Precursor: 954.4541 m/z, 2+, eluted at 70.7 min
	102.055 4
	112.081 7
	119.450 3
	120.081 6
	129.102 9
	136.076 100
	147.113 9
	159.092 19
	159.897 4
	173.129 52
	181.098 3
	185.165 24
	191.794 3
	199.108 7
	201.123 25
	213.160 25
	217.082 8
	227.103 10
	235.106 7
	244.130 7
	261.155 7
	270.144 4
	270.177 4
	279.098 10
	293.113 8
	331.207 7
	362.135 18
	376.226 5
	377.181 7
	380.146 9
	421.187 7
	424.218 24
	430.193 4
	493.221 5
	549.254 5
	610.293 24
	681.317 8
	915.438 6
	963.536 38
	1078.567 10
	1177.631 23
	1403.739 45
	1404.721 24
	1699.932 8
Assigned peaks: 129.102: y1-H2O | 136.076: imm(Y) | 147.113: y1 | 159.092: imm(W) | 173.129: a2 | 201.123: b2 | 217.082: internal DT | 235.106: internal AY | 244.130: y2-NH3 | 261.155: y2 | 279.098: internal YD | 362.135: internal YDT-H2O | 377.181: internal AAYA | 380.146: internal YDT | 421.187: internal YAW | 424.218: y3 | 610.293: y4 | 915.438: y7
Assignment: SIYDTVGWAAYAWYNK
Certainty: 0.90
PTMs: none
Calculated monoisotopic mass: 1906.8890 Da
Backbone bonds with an ion: 6 of 15
Precursor neutral mass: 1906.894 Da
Order not shown by the fragments: S1-I2, Y3-A9, A10-A12

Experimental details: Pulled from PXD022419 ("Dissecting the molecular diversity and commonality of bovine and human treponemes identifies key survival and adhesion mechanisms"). Sample conditions: organism: Treponema pedis; material: cell pellet. Proteins were cut into peptides with trypsin. Mass spectrometer used: Q Exactive.